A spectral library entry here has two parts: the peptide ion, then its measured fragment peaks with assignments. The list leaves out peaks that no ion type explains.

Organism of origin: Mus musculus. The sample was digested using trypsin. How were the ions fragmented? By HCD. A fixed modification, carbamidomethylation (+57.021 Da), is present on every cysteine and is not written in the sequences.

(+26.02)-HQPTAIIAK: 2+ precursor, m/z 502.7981
BEGIN PEAKS
86.097 <100> "Imm-L/I"
292.140 <86> "b2"
129.102 <69> "y1-H2O"
147.113 <60> "y1"
218.150 <46> "y2"
84.081 <36> "Imm-K-NH3"
164.082 <36> "b1"
674.362 <32> "b6"
136.087 <30> "a1"
130.086 <30> "y1-NH3"
713.455 <29> "y7"
110.072 <26> "Imm-H"
70.066 <21> "Imm-P"
101.071 <20> "Imm-Q"
561.277 <20> "b5"
383.229 <16> "internal PTAI"
331.233 <16> "y3"
84.045 <14> "Imm-Q-NH3"
275.112 <14> "b2-NH3"
264.145 <13> "a2"
END PEAKS
Estimated probability: 0.85

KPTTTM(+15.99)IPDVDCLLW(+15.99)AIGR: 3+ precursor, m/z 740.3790
BEGIN PEAKS
618.336 <100> "y5"
731.425 <98> "y6"
789.422 <73> "b7"
416.261 <64> "y4"
199.181 <55> "internal LL-CO"
227.175 <50> "internal LL"
175.119 <48> "y1"
676.334 <45> "b6"
1119.566 <44> "y9"
232.141 <44> "y2"
1001.496 <42> "b9"
427.181 <37> "internal PDVD"
345.226 <34> "y3"
213.087 <34> "internal PD"
1004.541 <33> "y8"
844.513 <29> "y7"
1215.591 <28> "b11"
688.311 <26> "b12++"
242.149 <23> "internal AIG"
159.091 <22> "Imm-W"
1430.697 <20> "y12"
END PEAKS
Estimated probability: 0.85
Also possible: KP(+15.99)TTTMIPDVDCLLW(+15.99)AIGR, 0.05